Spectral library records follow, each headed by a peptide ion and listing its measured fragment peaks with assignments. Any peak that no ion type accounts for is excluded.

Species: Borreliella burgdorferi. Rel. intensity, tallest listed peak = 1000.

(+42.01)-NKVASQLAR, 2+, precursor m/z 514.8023
1. 84.045 = 38 = immonium Q-NH3
2. 84.081 = 100 = immonium K-NH3
3. 86.097 = 195 = immonium L/I
4. 87.056 = 56 = immonium N
5. 101.071 = 337 = immonium Q
6. 112.087 = 71 = immonium R-NH3
7. 157.109 = 18 = y1-H2O
8. 158.093 = 120 = y1-NH3
9. 175.119 = 406 = y1
10. 229.130 = 87 = y2-NH3
11. 246.157 = 66 = y2
12. 268.141 = 107 = b2-NH3
13. 278.665 = 31 = y5-H2O 2+
14. 285.168 = 64 = b2
15. 329.183 = 19 = SQL internal
16. 392.228 = 22 = b7 2+
17. 427.747 = 24 = b8 2+
18. 438.248 = 29 = b4-NH3
19. 455.274 = 100 = b4
20. 505.799 = 104 = prec-H2O 2+
21. 506.291 = 205 = prec-NH3 2+
22. 556.322 = 222 = y5-H2O
23. 574.333 = 379 = y5
24. 726.426 = 23 = y7-H2O
25. 727.415 = 26 = y7-NH3
26. 744.438 = 1000 = y7
27. 755.453 = 32 = a7
28. 766.424 = 21 = b7-NH3
29. 783.449 = 277 = b7
30. 826.491 = 240 = a8
31. 854.487 = 188 = b8
Assignment confidence: strong, 90%